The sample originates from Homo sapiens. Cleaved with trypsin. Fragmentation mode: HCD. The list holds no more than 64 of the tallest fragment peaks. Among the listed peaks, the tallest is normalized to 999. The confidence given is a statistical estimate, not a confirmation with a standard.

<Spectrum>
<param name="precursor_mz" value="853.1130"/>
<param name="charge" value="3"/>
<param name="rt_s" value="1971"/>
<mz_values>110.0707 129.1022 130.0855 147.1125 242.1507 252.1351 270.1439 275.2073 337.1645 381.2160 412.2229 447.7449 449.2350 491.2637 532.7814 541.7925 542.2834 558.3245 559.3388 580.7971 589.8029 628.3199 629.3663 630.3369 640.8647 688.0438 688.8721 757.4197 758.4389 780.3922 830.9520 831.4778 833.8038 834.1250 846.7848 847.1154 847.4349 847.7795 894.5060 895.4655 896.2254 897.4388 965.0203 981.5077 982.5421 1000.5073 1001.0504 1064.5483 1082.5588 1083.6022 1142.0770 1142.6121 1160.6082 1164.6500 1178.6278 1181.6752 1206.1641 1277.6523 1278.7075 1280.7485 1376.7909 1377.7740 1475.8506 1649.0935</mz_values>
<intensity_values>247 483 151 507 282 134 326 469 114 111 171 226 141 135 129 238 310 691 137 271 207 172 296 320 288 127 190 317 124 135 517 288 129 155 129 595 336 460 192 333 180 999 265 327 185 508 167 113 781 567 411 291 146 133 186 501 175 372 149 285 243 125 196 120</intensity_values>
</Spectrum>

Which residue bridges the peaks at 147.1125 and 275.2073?
gap=128.0948; residue=lysine (K); residue mass=128.0950

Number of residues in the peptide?
It has 23 residues.

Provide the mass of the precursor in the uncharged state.
Result 2556.317 Da; calc: (m/z − 1.00728) × 3.

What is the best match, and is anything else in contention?
(+42.01)-NILDRQDPPSVVVTSHQAPGEKK - firm, 99%

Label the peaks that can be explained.
110.0707 → H immonium
129.1022 → y1-H2O
130.0855 → y1-NH3
147.1125 → y1
242.1507 → a2
252.1351 → b2-H2O
270.1439 → b2
275.2073 → y2
337.1645 → HQA internal
381.2160 → PPSV internal
447.7449 → y8 2+
491.2637 → y9 2+
532.7814 → y10-H2O 2+
541.7925 → y10 2+
558.3245 → y5
580.7971 → b10-H2O 2+
589.8029 → b10 2+
629.3663 → y6
688.8721 → b12 2+
757.4197 → y7
780.3922 → b14-NH3 2+
830.9520 → y16 2+
847.1154 → precursor-H2O 3+
847.4349 → precursor-NH3 3+
897.4388 → b7
981.5077 → y9
1000.5073 → b18 2+
1064.5483 → y10-H2O
1082.5588 → y10
1142.0770 → b21 2+
1277.6523 → b11